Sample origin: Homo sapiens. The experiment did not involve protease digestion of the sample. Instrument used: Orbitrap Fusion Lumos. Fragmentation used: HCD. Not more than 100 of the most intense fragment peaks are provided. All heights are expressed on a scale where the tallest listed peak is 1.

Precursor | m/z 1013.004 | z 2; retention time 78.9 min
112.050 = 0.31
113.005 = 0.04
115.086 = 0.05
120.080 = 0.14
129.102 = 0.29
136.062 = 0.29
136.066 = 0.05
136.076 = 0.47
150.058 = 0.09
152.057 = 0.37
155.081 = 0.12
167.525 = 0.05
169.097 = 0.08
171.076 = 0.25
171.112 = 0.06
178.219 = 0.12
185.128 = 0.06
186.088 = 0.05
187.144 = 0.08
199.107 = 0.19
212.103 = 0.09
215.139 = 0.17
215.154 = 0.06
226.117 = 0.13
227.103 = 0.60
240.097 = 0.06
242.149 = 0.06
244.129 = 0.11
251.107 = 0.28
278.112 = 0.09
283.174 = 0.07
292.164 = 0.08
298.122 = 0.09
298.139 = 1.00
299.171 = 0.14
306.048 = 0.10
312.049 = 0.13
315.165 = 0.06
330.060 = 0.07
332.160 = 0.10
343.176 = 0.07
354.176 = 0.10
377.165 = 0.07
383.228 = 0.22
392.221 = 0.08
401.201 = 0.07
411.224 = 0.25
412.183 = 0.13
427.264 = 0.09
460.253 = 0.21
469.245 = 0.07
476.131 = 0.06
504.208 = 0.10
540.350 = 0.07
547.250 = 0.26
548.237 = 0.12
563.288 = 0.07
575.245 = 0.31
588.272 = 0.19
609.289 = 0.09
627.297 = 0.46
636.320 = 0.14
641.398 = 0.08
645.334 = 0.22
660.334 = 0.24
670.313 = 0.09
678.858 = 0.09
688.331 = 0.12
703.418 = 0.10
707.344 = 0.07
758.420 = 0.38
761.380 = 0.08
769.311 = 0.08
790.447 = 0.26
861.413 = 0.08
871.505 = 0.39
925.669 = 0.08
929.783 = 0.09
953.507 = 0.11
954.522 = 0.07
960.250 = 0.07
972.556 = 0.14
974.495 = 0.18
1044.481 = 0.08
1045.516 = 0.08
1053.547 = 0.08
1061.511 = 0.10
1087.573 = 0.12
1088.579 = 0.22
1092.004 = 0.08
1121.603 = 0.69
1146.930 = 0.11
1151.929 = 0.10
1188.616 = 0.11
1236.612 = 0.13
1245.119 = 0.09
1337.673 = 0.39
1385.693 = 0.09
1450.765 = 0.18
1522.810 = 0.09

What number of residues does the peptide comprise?
Residue count: 19.

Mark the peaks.
150.058: y1
251.107: y2
790.447: y7
953.507: y8
1121.603: y10
1236.612: y11
1337.673: y12
1450.765: y13
278.112: b3
504.208: b5
575.245: b6
688.331: b7
645.334: y6-NH3
660.334: y12-H2O++
670.313: b7-H2O
547.250: a6
298.139: int. PEA
299.171: int. GQI
332.160: int. PAY
401.201: int. AITD
411.224: int. PEAI
427.264: int. KGQI
460.253: int. PAYK
627.297: int. PEAITD
136.076: immonium Y

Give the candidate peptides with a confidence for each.
GGYPEAITDPAYKGQILTM, secure

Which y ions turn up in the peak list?
y1, y2, y7, y8, y10, y11, y12 and y13.

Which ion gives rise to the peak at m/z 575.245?
The m/z 575.245 peak is b6, meaning the first 6 residues (GGYPEA), charge 1+.

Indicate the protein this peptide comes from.
Carbamoyl-phosphate synthase [ammonia], mitochondrial (CPS1, P31327), residues 78 to 96.